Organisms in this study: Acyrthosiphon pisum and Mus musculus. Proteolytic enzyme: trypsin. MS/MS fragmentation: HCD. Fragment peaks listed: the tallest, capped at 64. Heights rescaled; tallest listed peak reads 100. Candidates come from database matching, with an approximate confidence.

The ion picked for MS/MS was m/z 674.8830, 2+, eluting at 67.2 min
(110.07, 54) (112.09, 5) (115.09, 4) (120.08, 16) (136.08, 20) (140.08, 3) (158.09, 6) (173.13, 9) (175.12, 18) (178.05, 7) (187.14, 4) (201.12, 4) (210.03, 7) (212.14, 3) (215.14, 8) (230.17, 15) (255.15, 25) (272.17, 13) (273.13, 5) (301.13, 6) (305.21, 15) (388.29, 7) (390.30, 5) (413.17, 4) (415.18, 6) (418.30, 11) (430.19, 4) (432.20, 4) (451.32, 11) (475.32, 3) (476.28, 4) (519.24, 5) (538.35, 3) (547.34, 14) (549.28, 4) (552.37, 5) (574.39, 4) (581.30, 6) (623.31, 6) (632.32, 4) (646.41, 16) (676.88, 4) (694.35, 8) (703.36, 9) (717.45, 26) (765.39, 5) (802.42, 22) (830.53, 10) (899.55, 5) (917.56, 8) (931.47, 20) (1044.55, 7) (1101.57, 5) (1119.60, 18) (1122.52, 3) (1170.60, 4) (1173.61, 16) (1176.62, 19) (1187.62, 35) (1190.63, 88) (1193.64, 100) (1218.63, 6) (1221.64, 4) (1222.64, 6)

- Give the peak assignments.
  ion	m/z
y1+	175.12
y2+	272.17
y3+	432.20
y4+	519.24
y5+	632.32
y6+	703.36
y7+	802.42
y8+	931.47
b1+	418.30
b2+	547.34
b3+	646.41
b4+	717.45
b5+	830.53
b6+	917.56
y1-NH3+	158.09
y2-NH3+	255.15
y3-NH3+	415.18
b6-H2O+	899.55
a1+	390.30
immonium R-NH3	112.09
cleaved tag	305.21

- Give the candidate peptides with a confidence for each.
  1. (tmtpro)-LEVALSC(cam)PR	0.99

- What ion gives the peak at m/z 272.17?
  What appears at m/z 272.17 is y2+, namely the last 2 residues (PR), charge 1+.

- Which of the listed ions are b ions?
  b1, b2, b3, b4, b5 and b6.

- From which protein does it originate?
  Fas-activated serine/threonine kinase (Fastk, Q9JIX9, Mus musculus), residues 168 to 176.

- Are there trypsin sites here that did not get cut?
  Zero.